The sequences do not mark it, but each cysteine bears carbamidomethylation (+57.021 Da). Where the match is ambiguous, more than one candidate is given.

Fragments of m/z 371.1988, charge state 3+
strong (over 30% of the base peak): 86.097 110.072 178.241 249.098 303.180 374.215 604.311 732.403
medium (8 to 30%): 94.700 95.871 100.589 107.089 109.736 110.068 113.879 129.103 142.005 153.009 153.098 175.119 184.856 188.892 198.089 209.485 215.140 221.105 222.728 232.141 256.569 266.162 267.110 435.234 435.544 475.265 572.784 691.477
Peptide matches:
  LEHKETAAGR: high, 99%
Modified residues: none; Elemental formula: C46H78N16O16; Theoretical neutral mass: 1110.5782 Da; Mass error: -3.2 ppm; Backbone bonds with an ion: 8 of 9; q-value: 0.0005; Precursor neutral mass: 1110.575 Da
Annotation: {"86.097": "imm(L/I)", "110.072": "imm(H)", "175.119": "y1", "215.140": "a2", "232.141": "y2", "249.098": "internal EH-18", "266.162": "internal HK", "267.110": "internal EH", "303.180": "y3", "374.215": "y4", "435.234": "y8^2", "475.265": "y5", "604.311": "y6", "732.403": "y7"}

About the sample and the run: Origin (species): Prevotella intermedia ATCC 25611 = DSM 20706. Sample conditions: strain: ATCC 25611; medium: brain-heart infusion and tryptic soy broth with hemin, vitamin K and cysteine; time: 24 h growth. Enzyme used for proteolysis: trypsin. The measurements used Orbitrap Fusion Lumos as the mass spectrometer and HCD for fragmentation.